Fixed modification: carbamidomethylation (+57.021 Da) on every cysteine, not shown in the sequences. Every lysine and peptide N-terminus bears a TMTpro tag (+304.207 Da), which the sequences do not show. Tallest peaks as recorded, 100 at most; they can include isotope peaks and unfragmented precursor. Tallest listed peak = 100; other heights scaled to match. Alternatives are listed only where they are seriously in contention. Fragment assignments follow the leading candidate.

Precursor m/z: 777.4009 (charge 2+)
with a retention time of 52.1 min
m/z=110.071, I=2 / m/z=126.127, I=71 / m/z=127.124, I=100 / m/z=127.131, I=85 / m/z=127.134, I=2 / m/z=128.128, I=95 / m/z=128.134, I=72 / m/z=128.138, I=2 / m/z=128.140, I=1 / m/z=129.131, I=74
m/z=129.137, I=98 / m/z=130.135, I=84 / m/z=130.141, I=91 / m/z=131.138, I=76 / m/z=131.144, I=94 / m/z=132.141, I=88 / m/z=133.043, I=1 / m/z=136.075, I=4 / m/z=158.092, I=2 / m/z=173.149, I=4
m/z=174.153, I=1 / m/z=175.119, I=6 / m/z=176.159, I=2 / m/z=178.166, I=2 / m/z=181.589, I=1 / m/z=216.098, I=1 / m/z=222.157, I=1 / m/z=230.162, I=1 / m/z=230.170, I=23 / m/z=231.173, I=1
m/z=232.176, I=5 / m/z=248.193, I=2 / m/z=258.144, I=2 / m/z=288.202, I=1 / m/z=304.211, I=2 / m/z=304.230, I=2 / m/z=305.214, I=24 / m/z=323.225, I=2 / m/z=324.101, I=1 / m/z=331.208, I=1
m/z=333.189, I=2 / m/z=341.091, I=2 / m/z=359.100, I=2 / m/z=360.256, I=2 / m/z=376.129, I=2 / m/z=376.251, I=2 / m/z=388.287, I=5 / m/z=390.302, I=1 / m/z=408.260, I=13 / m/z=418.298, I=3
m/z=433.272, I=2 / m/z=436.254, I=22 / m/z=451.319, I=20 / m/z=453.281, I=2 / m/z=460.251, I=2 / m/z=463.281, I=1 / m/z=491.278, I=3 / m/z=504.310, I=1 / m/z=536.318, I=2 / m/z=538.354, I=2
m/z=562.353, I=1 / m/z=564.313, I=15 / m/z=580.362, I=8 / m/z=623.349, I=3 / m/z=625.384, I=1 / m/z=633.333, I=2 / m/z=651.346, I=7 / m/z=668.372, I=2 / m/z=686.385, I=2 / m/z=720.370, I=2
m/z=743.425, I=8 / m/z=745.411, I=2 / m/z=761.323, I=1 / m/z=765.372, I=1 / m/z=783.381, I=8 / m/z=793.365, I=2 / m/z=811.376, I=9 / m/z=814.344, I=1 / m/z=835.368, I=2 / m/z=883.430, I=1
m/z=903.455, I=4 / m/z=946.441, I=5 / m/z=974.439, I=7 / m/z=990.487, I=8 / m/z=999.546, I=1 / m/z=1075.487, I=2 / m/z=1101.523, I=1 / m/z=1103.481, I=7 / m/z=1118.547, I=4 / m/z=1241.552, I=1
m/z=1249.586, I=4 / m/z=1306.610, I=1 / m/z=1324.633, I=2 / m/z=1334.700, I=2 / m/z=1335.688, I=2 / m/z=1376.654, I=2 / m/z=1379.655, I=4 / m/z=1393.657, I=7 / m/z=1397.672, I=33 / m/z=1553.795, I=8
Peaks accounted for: y1 = 451.319, y2 = 580.362, y3 = 743.425, y4 = 903.455, y5 = 990.487, y6 = 1118.547, b1 = 436.254, b2 = 564.313, b3 = 651.346, b4 = 811.376, b5 = 974.439, b6 = 1103.481, y2-H2O = 562.353, y6-NH3 = 1101.523, b3-H2O = 633.333, b4-H2O = 793.365, a1 = 408.260, a2 = 536.318, a3 = 623.349, a4 = 783.381, a5 = 946.441, a6 = 1075.487, precursor = 1553.795, int(QSC) = 376.129, imm(C(cam)) = 133.043, imm(Y) = 136.075, tag ion = 305.214, reporter ion = 126.127, reporter ion = 127.124, reporter ion = 127.131, reporter ion = 127.134, reporter ion = 128.128, reporter ion = 128.134, reporter ion = 128.138, reporter ion = 128.140, reporter ion = 129.131, reporter ion = 129.137, reporter ion = 130.135, reporter ion = 130.141, reporter ion = 131.138, reporter ion = 131.144, reporter ion = 132.141
Match: MQSCYEK (prob. 99%)
Modified residues: only the fixed ones; Theoretical neutral mass: 1552.7875 Da; Error: -0.2 ppm; Explained intensity: 88%; Cleavages seen: 6 of 6; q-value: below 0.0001; Measured neutral mass: 1552.787 Da

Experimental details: Species sampled: Mus musculus. Sample details: material: chondrocytes; extract: total protein (unenriched); fraction: 06. Protease: trypsin. Recorded on Orbitrap Fusion Lumos.